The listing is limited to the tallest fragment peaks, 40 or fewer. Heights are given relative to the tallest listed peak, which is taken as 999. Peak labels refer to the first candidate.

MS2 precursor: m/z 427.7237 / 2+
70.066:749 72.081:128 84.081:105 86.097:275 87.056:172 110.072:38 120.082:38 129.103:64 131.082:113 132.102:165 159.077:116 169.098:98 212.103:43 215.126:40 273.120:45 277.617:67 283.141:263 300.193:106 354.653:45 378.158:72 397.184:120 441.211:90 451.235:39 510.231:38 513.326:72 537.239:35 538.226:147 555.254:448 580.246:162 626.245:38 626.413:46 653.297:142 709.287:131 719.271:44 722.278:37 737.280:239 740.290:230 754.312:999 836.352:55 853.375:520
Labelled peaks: 132.102 = y1+ +I | 300.193 = y3+ +PA | 159.077 = b2+ +SA | 273.120 = b3+ +N | 441.211 = b5+ +PA | 555.254 = b6+ +N | 537.239 = b6-H2O+ | 538.226 = b6-NH3+ | 131.082 = a2+ | 283.141 = internal-ANP | 397.184 = internal-NPAN | 451.235 = internal-PANPA | 70.066 = Imm-P | 86.097 = Imm-L/I | 87.056 = Imm-N
Peptide call: SANPANPAI (0.99)
Molecular formula: C36H59N11O13
Error: +4.1 ppm
Share of listed intensity explained: 45%
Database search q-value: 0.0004
Source protein: Syntenin-1 (SDCBP, O00560)
Protein's organism: Homo sapiens
Neutral mass: 853.433 Da
Order not fixed by the main ion series: S1-A2, P4-A5, P7-A8

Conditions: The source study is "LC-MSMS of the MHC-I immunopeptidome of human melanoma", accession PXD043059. The sample derives from Homo sapiens. Sample details: extract: MHC class I immunoprecipitated peptides. No protease was used to prepare these peptides. Spectra were acquired on orbitrap.